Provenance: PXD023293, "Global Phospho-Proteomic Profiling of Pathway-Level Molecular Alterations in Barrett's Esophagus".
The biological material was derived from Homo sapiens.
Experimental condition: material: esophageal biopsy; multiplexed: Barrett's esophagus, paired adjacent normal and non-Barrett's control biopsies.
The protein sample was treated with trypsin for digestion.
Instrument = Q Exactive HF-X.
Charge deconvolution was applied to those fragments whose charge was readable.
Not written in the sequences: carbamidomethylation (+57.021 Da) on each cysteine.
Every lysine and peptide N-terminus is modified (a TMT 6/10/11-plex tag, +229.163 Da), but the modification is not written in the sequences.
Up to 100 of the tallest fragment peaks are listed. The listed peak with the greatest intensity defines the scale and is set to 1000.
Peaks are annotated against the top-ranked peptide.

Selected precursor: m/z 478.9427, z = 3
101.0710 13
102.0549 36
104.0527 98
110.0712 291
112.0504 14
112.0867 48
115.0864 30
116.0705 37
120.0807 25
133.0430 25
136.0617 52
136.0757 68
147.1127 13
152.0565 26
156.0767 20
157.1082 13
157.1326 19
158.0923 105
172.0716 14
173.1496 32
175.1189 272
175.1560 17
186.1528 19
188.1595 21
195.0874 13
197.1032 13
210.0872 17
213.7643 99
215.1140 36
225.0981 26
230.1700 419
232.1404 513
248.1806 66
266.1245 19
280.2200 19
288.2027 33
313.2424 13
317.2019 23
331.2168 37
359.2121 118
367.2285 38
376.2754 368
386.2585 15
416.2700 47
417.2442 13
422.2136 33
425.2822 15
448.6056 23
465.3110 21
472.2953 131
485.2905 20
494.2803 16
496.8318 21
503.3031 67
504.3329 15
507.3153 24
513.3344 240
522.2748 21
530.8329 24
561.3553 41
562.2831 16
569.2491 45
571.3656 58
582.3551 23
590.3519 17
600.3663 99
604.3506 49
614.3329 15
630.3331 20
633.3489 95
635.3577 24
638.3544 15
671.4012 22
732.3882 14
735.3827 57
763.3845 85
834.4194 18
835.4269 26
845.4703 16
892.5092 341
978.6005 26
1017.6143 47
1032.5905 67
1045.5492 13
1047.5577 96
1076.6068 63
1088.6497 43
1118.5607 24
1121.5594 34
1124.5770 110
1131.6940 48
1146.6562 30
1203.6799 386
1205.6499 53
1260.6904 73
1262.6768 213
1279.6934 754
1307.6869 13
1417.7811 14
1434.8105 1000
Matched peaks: 175.1189: y1 | 232.1404: y2 | 1076.6068: y7 | 359.2121: b1 | 472.2953: b2 | 571.3656: b3 | 1088.6497: b5 | 1203.6799: b6 | 1260.6904: b7 | 157.1082: y1-H2O | 158.0923: y1-NH3 | 215.1140: y2-NH3 | 331.2168: a1 | 1434.8105: precursor | 732.3882: int(VCKD) | 102.0549: immonium E | 112.0867: immonium R-NH3 | 133.0430: immonium C(cam) | 230.1700: tag ion
Candidates:
#1 EIVCKDGR	firm
Modified residues: only the fixed ones
Calculated mass: 1433.8066 Da
Intensity explained: 42%
Precursor neutral mass: 1433.806 Da
Residues whose order the peaks leave open: C4-K5